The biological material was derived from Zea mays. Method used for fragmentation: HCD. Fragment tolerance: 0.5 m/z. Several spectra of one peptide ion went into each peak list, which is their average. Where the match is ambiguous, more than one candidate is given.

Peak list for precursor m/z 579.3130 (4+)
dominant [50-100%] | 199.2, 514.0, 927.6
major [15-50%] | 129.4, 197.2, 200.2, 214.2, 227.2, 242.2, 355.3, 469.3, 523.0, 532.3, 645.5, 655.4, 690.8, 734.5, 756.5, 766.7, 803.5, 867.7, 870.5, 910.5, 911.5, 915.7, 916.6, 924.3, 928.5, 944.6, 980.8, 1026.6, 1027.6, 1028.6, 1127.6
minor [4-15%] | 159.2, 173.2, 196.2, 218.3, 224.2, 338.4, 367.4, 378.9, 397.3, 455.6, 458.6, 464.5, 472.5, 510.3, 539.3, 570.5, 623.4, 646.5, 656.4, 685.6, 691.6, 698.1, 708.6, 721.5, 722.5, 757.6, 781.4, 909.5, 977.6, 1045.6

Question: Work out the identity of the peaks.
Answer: imm W at 159.2; a2 at 199.2; y2 at 218.3; b2 at 227.2; y3 or b3 at 355.3; y6²⁺ at 378.9; y8²⁺ at 464.5; y4 at 469.3; y9²⁺ at 514.0; y5 at 655.4; y5 isotope at 656.4; b13-H2O²⁺ at 685.6; y13²⁺ at 698.1; y6 at 756.5; y6 isotope at 757.6; y14²⁺ at 766.7; y16²⁺ at 867.7; y7 at 870.5; y8-H2O at 909.5; y8-NH3 at 910.5; y8-NH3 isotope at 911.5; y17²⁺ at 924.3; y8 at 927.6; y8 isotope at 928.5; b9 at 977.6; y18²⁺ or b18²⁺ at 980.8; y9 at 1026.6; y10 at 1127.6

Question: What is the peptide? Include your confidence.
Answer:
* LLQILSDHGPLTVGNTWNHAK: 99%

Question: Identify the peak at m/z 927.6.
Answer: Peak at m/z 927.6, assigned y8: the last 8 residues (GNTWNHAK), charge 1+.

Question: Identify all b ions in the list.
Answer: b2 and b9.